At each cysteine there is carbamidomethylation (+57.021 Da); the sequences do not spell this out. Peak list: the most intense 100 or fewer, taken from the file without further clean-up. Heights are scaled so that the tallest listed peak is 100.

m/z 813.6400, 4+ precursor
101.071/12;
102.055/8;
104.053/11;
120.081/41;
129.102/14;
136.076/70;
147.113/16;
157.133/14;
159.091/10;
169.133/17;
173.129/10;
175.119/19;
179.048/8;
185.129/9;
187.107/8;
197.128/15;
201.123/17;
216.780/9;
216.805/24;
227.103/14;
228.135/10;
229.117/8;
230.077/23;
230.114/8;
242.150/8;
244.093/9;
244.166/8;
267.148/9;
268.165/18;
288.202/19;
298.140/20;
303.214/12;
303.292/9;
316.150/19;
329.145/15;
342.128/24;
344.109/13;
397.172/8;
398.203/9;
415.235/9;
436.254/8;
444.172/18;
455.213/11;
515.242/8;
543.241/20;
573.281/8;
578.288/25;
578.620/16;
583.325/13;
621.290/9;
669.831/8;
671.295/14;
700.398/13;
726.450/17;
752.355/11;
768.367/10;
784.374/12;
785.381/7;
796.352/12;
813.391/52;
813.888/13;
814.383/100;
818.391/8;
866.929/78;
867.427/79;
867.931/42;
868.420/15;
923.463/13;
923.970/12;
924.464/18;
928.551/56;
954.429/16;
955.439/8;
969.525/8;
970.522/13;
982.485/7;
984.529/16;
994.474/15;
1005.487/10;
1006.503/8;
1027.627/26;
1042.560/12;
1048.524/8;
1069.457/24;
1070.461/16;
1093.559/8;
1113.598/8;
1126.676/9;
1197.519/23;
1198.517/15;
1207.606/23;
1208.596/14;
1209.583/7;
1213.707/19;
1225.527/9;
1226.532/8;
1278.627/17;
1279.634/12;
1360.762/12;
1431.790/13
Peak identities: imm(Q) at 101.07, imm(E) at 102.06, y(1)-H2O at 129.10, imm(Y) at 136.08, y(1) at 147.11, y(4) 3+ at 159.09, b(2) at 230.08, int IAG at 242.15, y(2) at 303.21, b(3) at 329.15, int PED at 342.13, b(4) at 444.17, int LPED at 455.21, a(5) at 515.24, b(5) at 543.24, y(16) 3+ at 578.29, y(16) 3+ 13C at 578.62, b(6) at 671.30, y(6) at 752.36, b(7) at 784.37, b(7) 13C at 785.38, y(15) 2+ at 818.39, y(16) 2+ at 866.93, y(16) 2+ 13C at 867.43, y(16) 2+ 13C2 at 867.93, y(17) 2+ at 923.46, y(17) 2+ 13C at 923.97, y(17) 2+ 13C2 at 924.46, y(19) 2+ at 1048.52, y(9) at 1093.56, y(11) at 1207.61, b(11)-H2O at 1225.53, b(11)-H2O 13C at 1226.53, y(12) at 1278.63, y(12) 13C at 1279.63
Candidate: NDVDVQIDQESYLPEDIAGGVEIYNGDRK
ID confidence: almost certain, 99%
Elemental formula: C139H215N37O53
Monoisotopic mass: 3250.5266 Da
Cleavages seen: 17 of 28
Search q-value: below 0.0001
Source protein: V-type proton ATPase subunit E 1 (ATP6V1E1, P36543)
Taxon: Homo sapiens
Observed mass: 3250.531 Da

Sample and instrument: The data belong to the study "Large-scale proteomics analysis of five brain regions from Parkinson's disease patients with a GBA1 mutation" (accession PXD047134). Biological source: Homo sapiens. Experimental condition: material: brain tissue; clinical group: idiopathic Parkinson's disease. Digestion: trypsin. Instrument and fragmentation method: Q Exactive HF, HCD.